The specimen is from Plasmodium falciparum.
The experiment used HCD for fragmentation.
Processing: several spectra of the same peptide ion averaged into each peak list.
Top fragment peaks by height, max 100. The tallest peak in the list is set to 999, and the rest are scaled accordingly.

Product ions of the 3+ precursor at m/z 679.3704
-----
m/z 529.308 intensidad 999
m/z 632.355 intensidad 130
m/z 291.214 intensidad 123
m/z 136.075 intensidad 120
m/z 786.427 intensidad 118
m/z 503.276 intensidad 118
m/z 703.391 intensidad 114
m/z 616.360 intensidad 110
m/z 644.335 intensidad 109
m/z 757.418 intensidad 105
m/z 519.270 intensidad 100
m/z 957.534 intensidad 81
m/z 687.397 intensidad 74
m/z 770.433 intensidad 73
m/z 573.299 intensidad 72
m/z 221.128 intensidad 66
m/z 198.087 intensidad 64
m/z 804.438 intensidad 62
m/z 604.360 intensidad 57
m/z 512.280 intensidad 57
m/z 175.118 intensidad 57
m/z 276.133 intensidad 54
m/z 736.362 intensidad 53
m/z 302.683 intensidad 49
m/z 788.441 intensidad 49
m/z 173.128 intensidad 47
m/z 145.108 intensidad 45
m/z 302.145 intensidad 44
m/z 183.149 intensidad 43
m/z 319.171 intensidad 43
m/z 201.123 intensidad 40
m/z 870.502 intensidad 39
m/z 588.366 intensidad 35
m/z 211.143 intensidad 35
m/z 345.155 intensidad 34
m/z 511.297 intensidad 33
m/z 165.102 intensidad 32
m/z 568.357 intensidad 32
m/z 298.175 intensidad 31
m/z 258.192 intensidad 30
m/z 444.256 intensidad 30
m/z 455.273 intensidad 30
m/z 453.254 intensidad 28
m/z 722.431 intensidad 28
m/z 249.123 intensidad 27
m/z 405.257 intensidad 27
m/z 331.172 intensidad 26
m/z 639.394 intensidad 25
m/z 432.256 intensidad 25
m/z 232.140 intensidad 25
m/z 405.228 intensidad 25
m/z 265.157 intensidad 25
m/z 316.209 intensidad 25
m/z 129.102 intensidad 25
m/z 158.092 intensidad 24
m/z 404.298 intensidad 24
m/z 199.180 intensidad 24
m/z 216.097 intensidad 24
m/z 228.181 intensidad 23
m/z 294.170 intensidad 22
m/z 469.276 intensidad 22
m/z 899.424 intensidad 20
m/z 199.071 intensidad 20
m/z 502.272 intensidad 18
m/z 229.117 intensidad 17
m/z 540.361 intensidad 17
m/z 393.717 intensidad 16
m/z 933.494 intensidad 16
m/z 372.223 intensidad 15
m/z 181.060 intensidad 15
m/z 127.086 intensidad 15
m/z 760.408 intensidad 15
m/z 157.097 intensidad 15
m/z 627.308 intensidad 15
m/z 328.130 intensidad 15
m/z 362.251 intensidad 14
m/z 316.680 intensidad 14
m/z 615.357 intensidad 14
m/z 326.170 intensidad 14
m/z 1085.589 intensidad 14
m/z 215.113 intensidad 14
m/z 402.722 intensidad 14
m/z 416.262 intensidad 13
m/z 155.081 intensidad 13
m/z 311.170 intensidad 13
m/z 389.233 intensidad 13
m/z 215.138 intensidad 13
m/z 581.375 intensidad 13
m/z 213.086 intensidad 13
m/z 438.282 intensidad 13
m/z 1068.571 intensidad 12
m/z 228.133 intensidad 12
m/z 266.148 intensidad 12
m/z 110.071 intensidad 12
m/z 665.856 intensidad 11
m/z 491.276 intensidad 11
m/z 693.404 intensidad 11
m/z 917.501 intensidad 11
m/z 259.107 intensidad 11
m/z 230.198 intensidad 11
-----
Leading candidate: (itraq4)-LM(ox)NIATFQSLIDPLSGR (confidence 99%)
Molecular formula: C87[13C]3H150N23[15N]O27S | Matched intensity: 65% | Backbone bonds with an ion: 16 of 16
Assignments: [(145.11, "whole tag"), (158.09, "y1-NH3"), (173.13, "internal SL-CO"), (175.12, "y1"), (183.15, "internal PL-CO"), (198.09, "internal QS-H2O"), (201.12, "internal SL"), (211.14, "internal PL"), (213.09, "internal DP"), (215.11, "y2-NH3"), (216.10, "internal QS"), (221.13, "internal TF-CO"), (228.13, "internal NI"), (229.12, "internal ID"), (230.20, "a1"), (232.14, "y2"), (249.12, "internal TF"), (258.19, "b1"), (265.16, "y5 2+"), (276.13, "internal FQ"), (298.18, "internal PLS"), (302.15, "y3-NH3"), (319.17, "y3"), (326.17, "internal IDP"), (405.23, "b2"), (432.26, "y4"), (455.27, "b3-CH4SO"), (491.28, "a3"), (511.30, "y5-H2O"), (512.28, "y5-NH3"), (519.27, "b3"), (529.31, "y5"), (568.36, "b4-CH4SO"), (604.36, "a4"), (627.31, "y6-NH3"), (632.36, "b4"), (639.39, "b5-CH4SO"), (644.34, "y6"), (703.39, "b5"), (757.42, "y7"), (786.43, "b6-H2O"), (804.44, "b6"), (870.50, "y8"), (933.49, "b7-H2O"), (957.53, "y9"), (1068.57, "y10-NH3"), (1085.59, "y10")]